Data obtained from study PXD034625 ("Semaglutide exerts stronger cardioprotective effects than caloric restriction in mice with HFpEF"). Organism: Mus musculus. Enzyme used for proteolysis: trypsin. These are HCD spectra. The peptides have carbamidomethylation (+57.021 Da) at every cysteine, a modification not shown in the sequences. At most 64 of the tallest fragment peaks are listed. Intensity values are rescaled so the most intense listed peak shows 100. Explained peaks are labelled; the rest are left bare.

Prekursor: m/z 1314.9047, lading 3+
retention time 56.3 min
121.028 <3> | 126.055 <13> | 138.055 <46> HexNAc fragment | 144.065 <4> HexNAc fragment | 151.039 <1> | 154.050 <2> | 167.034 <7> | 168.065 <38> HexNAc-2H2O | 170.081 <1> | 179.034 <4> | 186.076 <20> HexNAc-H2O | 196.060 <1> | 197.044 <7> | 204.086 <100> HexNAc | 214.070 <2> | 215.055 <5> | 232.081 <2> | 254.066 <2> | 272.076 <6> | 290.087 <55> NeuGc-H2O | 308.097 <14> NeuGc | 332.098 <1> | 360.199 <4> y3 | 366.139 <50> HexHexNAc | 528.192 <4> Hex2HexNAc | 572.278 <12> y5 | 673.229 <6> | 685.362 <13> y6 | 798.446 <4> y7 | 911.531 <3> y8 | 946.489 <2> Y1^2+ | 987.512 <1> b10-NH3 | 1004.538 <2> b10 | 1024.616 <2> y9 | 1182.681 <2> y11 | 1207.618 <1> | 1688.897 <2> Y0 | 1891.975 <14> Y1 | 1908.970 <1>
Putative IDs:
  YTGN(HexNAc4Hex7NeuGc1)ASALLILPDQGR [0.90]
Precursor error: +6.4 ppm
Share of listed intensity explained: 86%
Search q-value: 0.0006
Protein match: Serine protease inhibitor A3K (Serpina3k, P07759)
Protein positions: 267-282
Residues the ladder does not order: Y1-A5, S6-A7, P12-D13, Q14-R16